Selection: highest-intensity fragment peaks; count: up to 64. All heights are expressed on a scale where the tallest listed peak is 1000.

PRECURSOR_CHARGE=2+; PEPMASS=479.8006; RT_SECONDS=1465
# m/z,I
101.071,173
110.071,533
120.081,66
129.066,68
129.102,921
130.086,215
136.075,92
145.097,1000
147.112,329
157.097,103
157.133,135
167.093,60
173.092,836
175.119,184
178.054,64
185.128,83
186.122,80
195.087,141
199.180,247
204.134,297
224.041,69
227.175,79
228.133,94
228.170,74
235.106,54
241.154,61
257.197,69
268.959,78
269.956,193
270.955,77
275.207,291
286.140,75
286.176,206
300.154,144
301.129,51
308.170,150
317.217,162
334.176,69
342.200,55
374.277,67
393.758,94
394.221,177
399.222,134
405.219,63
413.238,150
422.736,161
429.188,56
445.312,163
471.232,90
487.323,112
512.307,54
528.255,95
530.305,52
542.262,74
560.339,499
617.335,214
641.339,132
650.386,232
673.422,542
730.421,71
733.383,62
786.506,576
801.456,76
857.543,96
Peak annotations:
  145.097 a2
  129.102 y1-H2O
  173.092 b2
  786.506 y7
  673.422 y6
  560.339 y5
  147.112 y1
  275.207 y2
  199.180 internal LL-CO
  130.086 y1-NH3
  286.176 b3
  445.312 y4
  413.238 internal ALLD
  300.154 internal LDA
  157.133 internal AL-CO
  399.222 internal LDAV
  857.543 y8
  393.758 y7^2+
  185.128 internal AL
  227.175 internal LL
  286.140 internal DAV
  228.170 internal VK
  257.197 y2-H2O
  374.277 y3
  342.200 internal LLD
Ranked matches:
  TALLDAVKK - possible, 50%
  TALIDAVKK - possible, 50%
Observed mass: 957.587 Da
Likely also present: GVALSAGVQR, charge 2, m/z 479.28; its peaks: b2 157.097, y1 175.119, b3 228.133, y5 530.305, y6 617.335, y7 730.421, y8 801.456

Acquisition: The sample was digested using trypsin. For these measurements the instrument was Q Exactive HF.